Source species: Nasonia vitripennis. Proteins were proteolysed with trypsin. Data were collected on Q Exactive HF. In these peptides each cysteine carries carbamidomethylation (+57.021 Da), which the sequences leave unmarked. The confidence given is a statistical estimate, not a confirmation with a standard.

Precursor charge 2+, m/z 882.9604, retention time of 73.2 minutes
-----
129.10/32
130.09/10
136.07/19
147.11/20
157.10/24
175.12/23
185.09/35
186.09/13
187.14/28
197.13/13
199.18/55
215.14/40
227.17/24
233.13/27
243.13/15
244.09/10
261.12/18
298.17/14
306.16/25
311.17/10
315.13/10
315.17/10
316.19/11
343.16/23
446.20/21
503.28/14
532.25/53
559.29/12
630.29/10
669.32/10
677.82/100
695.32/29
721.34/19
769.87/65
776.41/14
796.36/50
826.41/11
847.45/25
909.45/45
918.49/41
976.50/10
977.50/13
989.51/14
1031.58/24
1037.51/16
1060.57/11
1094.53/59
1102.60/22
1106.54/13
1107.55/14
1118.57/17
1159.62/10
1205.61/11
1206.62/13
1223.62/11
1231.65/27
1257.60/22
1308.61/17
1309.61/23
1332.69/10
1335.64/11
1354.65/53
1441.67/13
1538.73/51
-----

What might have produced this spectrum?
IIPSPYGQLTYPEMR
P(correct): 0.90

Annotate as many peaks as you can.
677.82: y11 2+
769.87: y13 2+
1094.53: y9
199.18: a2
1354.65: y11
532.25: y4
1538.73: y13
796.36: y6
909.45: y7
215.14: internal-LT
185.09: internal-PS
695.32: y5
187.14: internal-LT-CO
233.13: internal-PY-CO
306.16: y2
227.17: b2
157.10: internal-PS-CO
175.12: y1
1257.60: y10
446.20: internal-PYGQ
136.07: imm(Y)
721.34: y12 2+
261.12: internal-PY
1037.51: y8
298.17: internal-IPS
186.09: internal-GQ
1441.67: y12
197.13: internal-LT-H2O
559.29: internal-PYGQL
826.41: y14 2+
669.32: y11-NH3 2+
630.29: internal-PSPYGQ

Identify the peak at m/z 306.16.
You are looking at y2 at m/z 306.16, which corresponds to the last 2 residues (MR), charge 1+.

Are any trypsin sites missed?
None present.

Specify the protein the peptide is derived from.
Luciferin 4-monooxygenase (A0A7M7IRQ6), residues 47 to 61.